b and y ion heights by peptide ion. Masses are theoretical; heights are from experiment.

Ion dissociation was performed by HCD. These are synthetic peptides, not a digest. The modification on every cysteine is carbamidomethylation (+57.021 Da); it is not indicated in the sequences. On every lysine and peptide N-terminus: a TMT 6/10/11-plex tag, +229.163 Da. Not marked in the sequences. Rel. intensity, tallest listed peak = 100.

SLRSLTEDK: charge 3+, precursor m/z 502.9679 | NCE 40
- (246.1550 3) y2²⁺
- (293.6974 31) b3²⁺
- (317.2022 24) b1
- (337.2133 10) b4²⁺
- (361.2001 2) y4²⁺
- (376.2757 100) y1
- (393.7554 4) b5²⁺
- (430.2863 34) b2
- (444.2792 4) b6²⁺
- (491.3027 66) y2
- (508.8005 18) b7²⁺
- (566.3140 72) b8²⁺
- (586.3874 3) b3
- (595.8508 5) y8²⁺
- (620.3453 53) y3
- (673.4194 3) b4
- (721.3929 54) y4
- (834.4770 13) y5
- (921.5090 20) y6
- (1016.5938 4) b7
- (1131.6207 10) b8

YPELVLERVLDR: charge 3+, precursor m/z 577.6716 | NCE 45
- (175.1190 100) y1
- (290.1459 7) y2
- (329.7034 8) y5²⁺
- (393.2336 71) b1
- (403.2299 8) y3
- (450.7667 2) y7²⁺
- (490.2863 5) b2
- (500.3009 2) y8²⁺
- (502.2984 15) y4
- (556.8430 8) y9²⁺
- (615.3582 3) b8²⁺
- (619.3289 76) b3
- (669.8906 15) y11²⁺
- (732.4130 35) b4
- (778.9479 2) b11²⁺
- (787.4421 3) y6
- (831.4814 11) b5
- (944.5654 2) b6
- (1073.6080 2) b7
- (1328.7776 1) b9

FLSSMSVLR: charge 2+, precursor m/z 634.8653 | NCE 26
- (175.1190 100) y1
- (288.2030 7) y2
- (377.2386 53) b1
- (474.3035 5) y4
- (490.3227 32) b2
- (577.3547 19) b3
- (605.3439 8) y5
- (664.3867 10) b4
- (692.3760 13) y6
- (779.4080 52) y7
- (795.4272 13) b5
- (882.4592 36) b6
- (892.4921 62) y8
- (981.5276 60) b7
- (1094.6117 69) b8

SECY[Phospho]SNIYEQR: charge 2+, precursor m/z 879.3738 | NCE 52
- (175.1190 100) y1
- (303.1775 66) y2
- (317.2022 60) b1
- (432.2201 7) y3
- (446.2448 76) b2
- (595.2834 9) y4
- (606.2755 61) b3
- (708.3675 3) y5
- (849.3051 12) b4
- (936.3372 7) b5
- (1050.3801 9) b6

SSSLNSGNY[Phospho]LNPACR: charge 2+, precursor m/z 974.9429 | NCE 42
- (175.1190 82) y1
- (317.2022 56) b1
- (335.1496 26) y2
- (404.2343 41) b2
- (406.1867 7) y3
- (491.2663 71) b3
- (503.2395 100) y4
- (604.3503 40) b4
- (617.2824 24) y5
- (718.3933 43) b5
- (730.3665 10) y6
- (805.4253 14) b6
- (862.4468 18) b7
- (976.4897 39) b8
- (1144.4606 11) y9
- (1219.5194 8) b9
- (1231.4926 13) y10
- (1345.5355 6) y11
- (1446.6464 5) b11